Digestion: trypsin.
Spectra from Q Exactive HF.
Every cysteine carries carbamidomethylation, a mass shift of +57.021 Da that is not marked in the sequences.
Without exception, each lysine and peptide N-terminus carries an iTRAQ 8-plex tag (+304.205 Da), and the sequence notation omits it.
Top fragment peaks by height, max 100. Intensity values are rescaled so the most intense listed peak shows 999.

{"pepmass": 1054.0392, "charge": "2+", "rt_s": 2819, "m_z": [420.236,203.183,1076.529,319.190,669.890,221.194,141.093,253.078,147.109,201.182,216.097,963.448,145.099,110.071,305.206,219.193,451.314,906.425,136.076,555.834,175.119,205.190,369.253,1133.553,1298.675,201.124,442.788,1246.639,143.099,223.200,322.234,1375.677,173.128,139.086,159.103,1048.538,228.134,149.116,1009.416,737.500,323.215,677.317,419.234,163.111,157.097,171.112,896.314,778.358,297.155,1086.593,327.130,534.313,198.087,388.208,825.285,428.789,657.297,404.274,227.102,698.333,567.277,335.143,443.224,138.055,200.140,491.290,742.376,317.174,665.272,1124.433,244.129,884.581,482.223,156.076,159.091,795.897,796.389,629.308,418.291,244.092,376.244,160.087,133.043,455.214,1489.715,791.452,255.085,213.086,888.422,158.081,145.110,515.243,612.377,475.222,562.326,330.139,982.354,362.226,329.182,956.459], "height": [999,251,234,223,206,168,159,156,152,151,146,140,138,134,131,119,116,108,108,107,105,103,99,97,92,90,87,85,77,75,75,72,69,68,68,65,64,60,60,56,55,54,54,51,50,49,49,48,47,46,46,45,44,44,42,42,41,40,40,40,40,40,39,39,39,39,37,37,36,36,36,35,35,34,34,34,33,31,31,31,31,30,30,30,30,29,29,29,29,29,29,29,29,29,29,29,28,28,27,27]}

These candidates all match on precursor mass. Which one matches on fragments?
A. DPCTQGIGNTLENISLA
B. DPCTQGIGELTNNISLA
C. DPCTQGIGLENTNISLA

C
A count of matched b and y ions gives 7 for A, 8 for B and 10 for C.

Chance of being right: 99%
Peaks accounted for: 420.236 b1, 1076.529 b7, 963.448 b6, 906.425 b5, 1133.553 b8, 1246.639 b9, 1375.677 b10, 1048.538 a7, 228.134 internal GIG, 677.317 b3, 778.358 b4, 657.297 internal PCTQGI, 443.224 internal NTNI, 133.043 C(cam) immonium, 1489.715 b11, 888.422 b5-H2O, 330.139 internal NTN, 329.182 internal TNI